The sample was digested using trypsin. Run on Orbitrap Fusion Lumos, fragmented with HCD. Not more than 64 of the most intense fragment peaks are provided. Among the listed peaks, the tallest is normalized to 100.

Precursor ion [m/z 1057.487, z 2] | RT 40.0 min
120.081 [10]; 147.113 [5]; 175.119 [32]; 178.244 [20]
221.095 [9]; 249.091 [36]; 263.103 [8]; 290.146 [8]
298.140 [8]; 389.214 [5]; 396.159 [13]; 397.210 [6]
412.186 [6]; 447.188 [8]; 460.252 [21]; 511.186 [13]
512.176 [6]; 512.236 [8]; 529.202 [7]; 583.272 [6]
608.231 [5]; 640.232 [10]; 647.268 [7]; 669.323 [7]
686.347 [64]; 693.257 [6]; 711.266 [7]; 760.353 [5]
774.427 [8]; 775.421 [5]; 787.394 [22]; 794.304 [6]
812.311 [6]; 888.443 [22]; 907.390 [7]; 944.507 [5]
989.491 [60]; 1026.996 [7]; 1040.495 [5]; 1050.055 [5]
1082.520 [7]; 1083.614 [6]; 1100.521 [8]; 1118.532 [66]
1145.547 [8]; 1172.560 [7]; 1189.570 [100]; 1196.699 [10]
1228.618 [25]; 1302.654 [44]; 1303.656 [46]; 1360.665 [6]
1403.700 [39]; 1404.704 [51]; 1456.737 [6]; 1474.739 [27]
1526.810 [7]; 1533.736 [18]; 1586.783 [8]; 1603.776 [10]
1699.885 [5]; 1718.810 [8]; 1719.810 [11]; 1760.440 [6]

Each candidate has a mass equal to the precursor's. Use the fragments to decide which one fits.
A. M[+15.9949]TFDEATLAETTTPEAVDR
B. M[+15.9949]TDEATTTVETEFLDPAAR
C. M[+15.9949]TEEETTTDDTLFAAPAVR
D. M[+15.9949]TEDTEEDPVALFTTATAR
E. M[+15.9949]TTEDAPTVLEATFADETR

A
b and y ions with a match: 21 for A, 2 for B, 2 for C, 2 for D and 2 for E.

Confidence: almost certain, 99%
Peaks accounted for:
1189.57 → y11+
1118.53 → y10+
686.35 → y6+
989.49 → y9+
1404.70 → y13+ iso1
1303.66 → y12+ iso1
1302.65 → y12+
1403.70 → y13+
249.09 → b2+
175.12 → y1+
1474.74 → y14+
787.39 → y7+
888.44 → y8+
460.25 → y4+
511.19 → b4+
396.16 → b3+
1719.81 → y16+ iso1
1603.78 → y15+
640.23 → b5+
120.08 → immonium F
221.10 → a2+
512.24 → internal PEAVD
290.15 → y2+
1718.81 → y16+
263.10 → internal FD
298.14 → internal PEA
1100.52 → y10-H2O+
447.19 → b4-CH4SO+
647.27 → b6-CH4SO+
669.32 → y6-NH3+
711.27 → b6+
907.39 → b8-H2O+
1456.74 → y14-H2O+
812.31 → b7+
693.26 → b6-H2O+
794.30 → b7-H2O+
397.21 → internal PEAV
389.21 → y3+